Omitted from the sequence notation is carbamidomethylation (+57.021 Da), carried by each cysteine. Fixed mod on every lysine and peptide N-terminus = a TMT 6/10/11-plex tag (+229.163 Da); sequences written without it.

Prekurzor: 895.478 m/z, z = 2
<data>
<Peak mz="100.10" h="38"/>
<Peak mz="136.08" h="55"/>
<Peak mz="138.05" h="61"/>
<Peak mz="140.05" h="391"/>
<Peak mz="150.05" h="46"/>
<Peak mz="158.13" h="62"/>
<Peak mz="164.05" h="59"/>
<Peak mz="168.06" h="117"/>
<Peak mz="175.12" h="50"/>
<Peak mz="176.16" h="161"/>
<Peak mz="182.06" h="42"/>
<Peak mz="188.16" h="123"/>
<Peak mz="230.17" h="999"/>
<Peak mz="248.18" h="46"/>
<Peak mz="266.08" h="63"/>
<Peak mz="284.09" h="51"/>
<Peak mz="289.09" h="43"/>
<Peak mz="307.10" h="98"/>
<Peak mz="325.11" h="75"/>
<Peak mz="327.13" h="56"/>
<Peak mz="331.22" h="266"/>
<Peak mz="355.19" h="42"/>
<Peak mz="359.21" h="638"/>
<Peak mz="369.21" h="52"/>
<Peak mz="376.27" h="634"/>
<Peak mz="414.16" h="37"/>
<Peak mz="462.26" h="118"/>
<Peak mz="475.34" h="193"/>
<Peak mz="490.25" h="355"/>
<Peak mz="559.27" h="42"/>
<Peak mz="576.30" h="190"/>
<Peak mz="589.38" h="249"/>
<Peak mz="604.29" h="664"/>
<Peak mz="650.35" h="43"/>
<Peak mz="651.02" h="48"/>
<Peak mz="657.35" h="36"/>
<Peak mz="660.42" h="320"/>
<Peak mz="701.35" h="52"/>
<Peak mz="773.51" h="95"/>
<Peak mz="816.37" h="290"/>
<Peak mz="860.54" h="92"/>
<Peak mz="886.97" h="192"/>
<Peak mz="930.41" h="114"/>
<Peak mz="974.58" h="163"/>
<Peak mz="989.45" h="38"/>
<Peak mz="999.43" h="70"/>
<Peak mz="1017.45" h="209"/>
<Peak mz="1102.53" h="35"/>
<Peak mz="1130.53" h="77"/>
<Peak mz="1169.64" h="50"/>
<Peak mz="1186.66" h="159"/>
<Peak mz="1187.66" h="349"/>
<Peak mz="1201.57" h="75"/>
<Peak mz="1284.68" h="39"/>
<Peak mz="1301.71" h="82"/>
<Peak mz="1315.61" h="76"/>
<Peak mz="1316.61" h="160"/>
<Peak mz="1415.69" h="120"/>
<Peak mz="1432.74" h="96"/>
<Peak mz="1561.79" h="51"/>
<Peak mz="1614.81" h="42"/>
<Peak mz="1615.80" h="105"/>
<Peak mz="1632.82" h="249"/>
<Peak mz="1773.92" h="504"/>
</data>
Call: EMNPDNSIANVK
How sure: secure, 99%
Modifications: only the fixed ones
Theoretical neutral mass: 1788.9446 Da
Bonds covered: 11 of 11
Measured neutral mass: 1788.941 Da
Residues whose order the peaks leave open: none
Explained peaks:
- 230.17: whole tag
- 604.29: b3
- 359.21: b1
- 376.27: y1
- 490.25: b2
- 660.42: y4
- 816.37: b5
- 331.22: a1
- 589.38: y3
- 1017.45: b7
- 475.34: y2
- 576.30: a3
- 974.58: y7
- 1186.66: y9
- 462.26: a2
- 930.41: b6
- 773.51: y5
- 860.54: y6
- 1130.53: b8
- 1315.61: b10
- 1201.57: b9
- 999.43: b7-H2O
- 327.13: int. NPD
- 701.35: b4
- 1169.64: y9-NH3
- 989.45: a7
- 414.16: int. PDNS
- 1102.53: a8

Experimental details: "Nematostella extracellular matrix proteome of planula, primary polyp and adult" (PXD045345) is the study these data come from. Sampled organism(s): Nematostella vectensis. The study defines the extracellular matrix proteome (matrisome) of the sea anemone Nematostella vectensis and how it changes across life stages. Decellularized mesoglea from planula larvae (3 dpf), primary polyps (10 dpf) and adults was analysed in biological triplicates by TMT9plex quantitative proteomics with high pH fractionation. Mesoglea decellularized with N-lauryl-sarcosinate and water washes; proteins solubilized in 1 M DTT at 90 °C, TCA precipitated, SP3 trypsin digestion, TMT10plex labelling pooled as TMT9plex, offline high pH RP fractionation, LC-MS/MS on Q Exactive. Sample details: material: decellularized mesoglea (extracellular matrix). Proteins were proteolysed with trypsin. MS used: Q Exactive.